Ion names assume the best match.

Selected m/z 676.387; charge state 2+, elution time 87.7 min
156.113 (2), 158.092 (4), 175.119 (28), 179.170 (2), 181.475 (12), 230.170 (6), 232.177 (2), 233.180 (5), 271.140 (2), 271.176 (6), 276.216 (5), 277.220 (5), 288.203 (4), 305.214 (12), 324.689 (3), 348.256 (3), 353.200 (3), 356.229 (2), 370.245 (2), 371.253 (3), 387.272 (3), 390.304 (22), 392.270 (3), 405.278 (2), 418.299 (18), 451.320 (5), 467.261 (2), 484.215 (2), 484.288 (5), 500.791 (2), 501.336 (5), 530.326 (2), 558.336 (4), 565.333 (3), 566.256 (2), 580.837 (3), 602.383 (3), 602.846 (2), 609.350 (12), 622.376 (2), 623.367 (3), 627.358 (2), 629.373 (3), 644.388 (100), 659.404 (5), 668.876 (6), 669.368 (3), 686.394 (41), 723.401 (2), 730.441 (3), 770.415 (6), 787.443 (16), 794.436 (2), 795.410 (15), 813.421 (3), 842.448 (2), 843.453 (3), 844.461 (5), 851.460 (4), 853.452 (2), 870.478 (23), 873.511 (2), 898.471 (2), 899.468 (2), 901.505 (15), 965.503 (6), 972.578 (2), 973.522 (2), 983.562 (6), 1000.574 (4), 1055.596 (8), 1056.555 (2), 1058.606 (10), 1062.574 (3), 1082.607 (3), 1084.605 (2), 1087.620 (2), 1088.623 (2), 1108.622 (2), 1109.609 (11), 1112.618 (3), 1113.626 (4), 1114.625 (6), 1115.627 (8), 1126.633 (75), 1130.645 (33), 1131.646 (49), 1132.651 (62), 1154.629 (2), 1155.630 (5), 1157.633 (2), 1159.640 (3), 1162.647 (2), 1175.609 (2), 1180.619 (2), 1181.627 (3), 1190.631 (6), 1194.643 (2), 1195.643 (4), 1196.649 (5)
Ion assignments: 175.119 (y1), 288.203 (y2), 387.272 (y3), 558.336 (y5), 629.373 (y6), 686.394 (y7), 787.443 (y8), 418.299 (b1), 565.333 (b2), 723.401 (b4), 794.436 (b5), 851.460 (b6), 965.503 (b7), 158.092 (y1-17), 271.176 (y2-17), 370.245 (y3-17), 484.288 (y4-17), 669.368 (y7-17), 770.415 (y8-17), 870.478 (y9-64), 501.336 (b2-64), 602.383 (b3-64), 659.404 (b4-64), 730.441 (b5-64), 901.505 (b7-64), 1000.574 (b8-64), 1159.640 (b9-18), 390.304 (a1), 644.388 (prec-64^2), 271.140 (internal GNV), 305.214 (intact tag)
Proposed sequence: [TMTpro]-LM[Oxidation]TGAGNVLR
Probability correct: 99%
Modifications: a TMTpro tag on the N-terminus and oxidation on M2; Chemical formula: C51[13C]7H103N15[15N]2O17S; Calculated mass: 1350.7614 Da; Cleavages seen: 9 of 9; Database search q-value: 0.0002; Neutral mass: 1350.759 Da

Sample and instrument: The study's record names Homo sapiens and Mus musculus. Sample details: run type: fraction series; material: hippocampus; tmt channels: wild type and Crbn knockout mice (4 each); fraction: 4. Digested with trypsin. Note that the data were acquired on Orbitrap Eclipse with HCD fragmentation.